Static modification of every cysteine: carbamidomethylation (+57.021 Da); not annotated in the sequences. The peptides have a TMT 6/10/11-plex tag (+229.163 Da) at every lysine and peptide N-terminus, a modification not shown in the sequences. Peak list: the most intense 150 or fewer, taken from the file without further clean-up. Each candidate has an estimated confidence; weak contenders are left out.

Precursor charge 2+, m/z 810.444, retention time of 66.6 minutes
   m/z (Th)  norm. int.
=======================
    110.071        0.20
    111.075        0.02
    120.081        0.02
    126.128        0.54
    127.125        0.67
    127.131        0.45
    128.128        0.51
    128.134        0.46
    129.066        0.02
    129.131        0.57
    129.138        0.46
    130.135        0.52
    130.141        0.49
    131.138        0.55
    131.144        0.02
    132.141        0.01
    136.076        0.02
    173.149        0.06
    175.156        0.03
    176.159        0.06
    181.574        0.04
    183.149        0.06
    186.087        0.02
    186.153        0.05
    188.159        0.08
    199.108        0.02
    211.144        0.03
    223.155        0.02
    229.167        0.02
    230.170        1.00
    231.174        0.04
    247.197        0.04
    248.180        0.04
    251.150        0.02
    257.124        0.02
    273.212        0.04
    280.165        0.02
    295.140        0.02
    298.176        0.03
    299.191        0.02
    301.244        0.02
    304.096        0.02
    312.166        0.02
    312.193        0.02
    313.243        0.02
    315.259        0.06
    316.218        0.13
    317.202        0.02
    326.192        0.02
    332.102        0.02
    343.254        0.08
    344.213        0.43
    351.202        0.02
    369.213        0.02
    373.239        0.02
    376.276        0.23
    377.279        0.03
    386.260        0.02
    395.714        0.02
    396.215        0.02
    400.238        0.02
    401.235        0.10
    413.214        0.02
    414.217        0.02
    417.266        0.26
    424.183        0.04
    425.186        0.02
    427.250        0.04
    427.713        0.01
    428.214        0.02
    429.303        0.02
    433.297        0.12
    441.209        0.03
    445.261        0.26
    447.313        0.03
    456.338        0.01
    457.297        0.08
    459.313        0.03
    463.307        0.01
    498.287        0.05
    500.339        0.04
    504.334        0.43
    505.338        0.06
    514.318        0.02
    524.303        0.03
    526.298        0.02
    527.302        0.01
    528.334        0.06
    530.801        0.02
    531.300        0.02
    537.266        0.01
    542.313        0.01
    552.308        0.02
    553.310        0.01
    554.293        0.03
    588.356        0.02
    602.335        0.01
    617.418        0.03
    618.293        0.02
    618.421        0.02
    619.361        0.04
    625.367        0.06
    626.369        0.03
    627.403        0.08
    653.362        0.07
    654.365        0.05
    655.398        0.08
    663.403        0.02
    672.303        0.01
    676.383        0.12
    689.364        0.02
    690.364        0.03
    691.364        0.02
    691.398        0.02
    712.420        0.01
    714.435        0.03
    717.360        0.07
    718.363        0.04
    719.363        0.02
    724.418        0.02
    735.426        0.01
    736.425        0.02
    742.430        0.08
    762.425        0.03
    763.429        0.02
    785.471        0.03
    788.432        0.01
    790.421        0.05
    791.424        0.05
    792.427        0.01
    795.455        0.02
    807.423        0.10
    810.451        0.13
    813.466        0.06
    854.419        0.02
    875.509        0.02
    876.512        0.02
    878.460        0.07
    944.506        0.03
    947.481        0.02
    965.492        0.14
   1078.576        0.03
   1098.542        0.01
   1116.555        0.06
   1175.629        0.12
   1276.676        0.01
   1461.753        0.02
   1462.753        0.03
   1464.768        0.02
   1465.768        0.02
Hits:
1) NTPISAMGDAGK 99%
Theoretical neutral mass: 1618.8754 Da
Bonds covered: 11 of 11
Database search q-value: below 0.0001
Precursor neutral mass: 1618.873 Da
Annotated peaks: 376.28: y1; 433.30: y2; 504.33: y3; 619.36: y4; 676.38: y5; 807.42: y6; 878.46: y7; 965.49: y8; 1078.58: y9; 1175.63: y10; 1276.68: y11; 344.21: b1; 445.26: b2; 542.31: b3; 655.40: b4; 742.43: b5; 813.47: b6; 944.51: b7; 1116.56: b9; 602.34: y4-NH3; 947.48: y8-H2O; 427.25: b2-H2O; 524.30: b3-H2O; 724.42: b5-H2O; 795.46: b6-H2O; 1098.54: b9-H2O; 316.22: a1; 417.27: a2; 514.32: a3; 627.40: a4; 714.44: a5; 785.47: a6; 129.07: int AG; 183.15: int PI-CO; 199.11: int TP; 211.14: int PI; 280.17: int PIS-H2O; 298.18: int PIS; 304.10: int MGD; 312.19: int TPI; 369.21: int PISA; 230.17: tag ion; 126.13: tag reporter; 127.13: tag reporter; 127.13: tag reporter; 128.13: tag reporter; 128.13: tag reporter; 129.13: tag reporter; 129.14: tag reporter; 130.14: tag reporter; 130.14: tag reporter; 131.14: tag reporter; 131.14: tag reporter; 132.14: tag reporter isotope; 231.17: tag ion isotope; 377.28: y1 isotope; 505.34: y3 isotope

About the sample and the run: Sampled organism(s): Mus musculus. Conditions of this sample: strain: C57BL/6J background; material: hippocampus; time: postnatal day 20; extract: total proteome (phospho-enrichment flow-through), high-pH reversed-phase fraction; tmt mix: 5 control and 5 Ndr1/2 double knockout hippocampi; fraction: high-pH fraction 4. Digest: trypsin. Spectra were acquired by HCD fragmentation; the instrument was Orbitrap Eclipse.